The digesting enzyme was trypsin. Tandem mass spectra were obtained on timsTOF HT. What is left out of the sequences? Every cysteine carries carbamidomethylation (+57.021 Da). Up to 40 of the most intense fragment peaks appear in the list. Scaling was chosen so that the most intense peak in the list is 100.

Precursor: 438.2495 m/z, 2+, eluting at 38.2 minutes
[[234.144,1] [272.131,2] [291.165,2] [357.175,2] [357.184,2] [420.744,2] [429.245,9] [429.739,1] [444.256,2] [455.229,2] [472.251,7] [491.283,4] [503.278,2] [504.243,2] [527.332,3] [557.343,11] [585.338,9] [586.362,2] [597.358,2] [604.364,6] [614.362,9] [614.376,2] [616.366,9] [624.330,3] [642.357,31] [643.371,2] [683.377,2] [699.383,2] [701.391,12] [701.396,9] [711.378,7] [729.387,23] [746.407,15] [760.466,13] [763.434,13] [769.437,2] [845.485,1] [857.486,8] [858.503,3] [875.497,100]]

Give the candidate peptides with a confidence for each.
1. DRISLGSK [0.99]

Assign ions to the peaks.
y(2) 234.144, b(2) 272.131, y(3) 291.165, p-H2O²⁺ 429.245, p-NH3²⁺ 429.739, a(4) 444.256, b(4)-NH3 455.229, b(4) 472.251, y(5) 491.283, a(5) 557.343, b(5) 585.338, y(6) 604.364, a(6) 614.362, b(6) 642.357, a(7) 701.391, b(7)-H2O 711.378, b(7) 729.387, y(7) 760.466, p 875.497

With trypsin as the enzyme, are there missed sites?
1, C-terminal to R2.

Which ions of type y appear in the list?
y2, y3, y5, y6 and y7.